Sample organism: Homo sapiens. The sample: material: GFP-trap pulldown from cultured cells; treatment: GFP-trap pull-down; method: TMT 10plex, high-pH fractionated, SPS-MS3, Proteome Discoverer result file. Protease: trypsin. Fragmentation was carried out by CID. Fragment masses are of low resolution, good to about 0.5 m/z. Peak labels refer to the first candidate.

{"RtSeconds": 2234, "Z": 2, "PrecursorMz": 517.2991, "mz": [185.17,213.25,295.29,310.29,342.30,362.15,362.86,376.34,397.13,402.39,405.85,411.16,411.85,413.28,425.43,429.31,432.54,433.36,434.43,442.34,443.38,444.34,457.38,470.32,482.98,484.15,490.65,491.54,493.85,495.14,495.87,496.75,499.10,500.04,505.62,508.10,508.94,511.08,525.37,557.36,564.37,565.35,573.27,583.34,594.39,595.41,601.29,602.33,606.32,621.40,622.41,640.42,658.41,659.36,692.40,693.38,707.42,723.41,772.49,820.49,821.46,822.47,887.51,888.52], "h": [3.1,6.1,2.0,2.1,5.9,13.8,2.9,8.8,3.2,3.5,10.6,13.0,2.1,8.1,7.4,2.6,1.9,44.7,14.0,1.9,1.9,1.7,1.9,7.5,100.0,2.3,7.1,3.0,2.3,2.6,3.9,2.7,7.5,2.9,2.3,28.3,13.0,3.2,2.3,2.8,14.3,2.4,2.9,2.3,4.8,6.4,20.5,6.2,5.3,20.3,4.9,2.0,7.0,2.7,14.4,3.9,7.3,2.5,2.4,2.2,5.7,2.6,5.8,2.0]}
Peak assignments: {"a2": 185.17, "b2": 213.25, "b3": 342.30, "y1": 376.34, "y6^2+": 411.16, "b4": 413.28, "y2": 433.36, "y2 isotope": 434.43, "b5": 470.32, "p-H2O^2+": 508.10, "y3": 564.37, "y3 isotope": 565.35, "b6-H2O": 583.34, "b6": 601.29, "b6 isotope": 602.33, "y4": 621.40, "y4 isotope": 622.41, "b7-H2O": 640.42, "b7": 658.41, "b7 isotope": 659.36, "y5": 692.40, "y5 isotope": 693.38, "y6": 821.46, "y6 isotope": 822.47}
Proposed sequence: VLEAGMGK[TMT6plex]
Confidence in the match: almost certain
Lower-ranked matches: none
Molecular formula: C42[13C]4H81N10[15N]O13S
Theoretical neutral mass: 1032.5841 Da
Error: -0.4 ppm
Explained intensity: 49%
Bonds covered: 6 of 7
Protein: Protein deacetylase HDAC6 (HDAC6, Q9UBN7)
Taxon: Homo sapiens
Order not shown by the fragments: V1-L2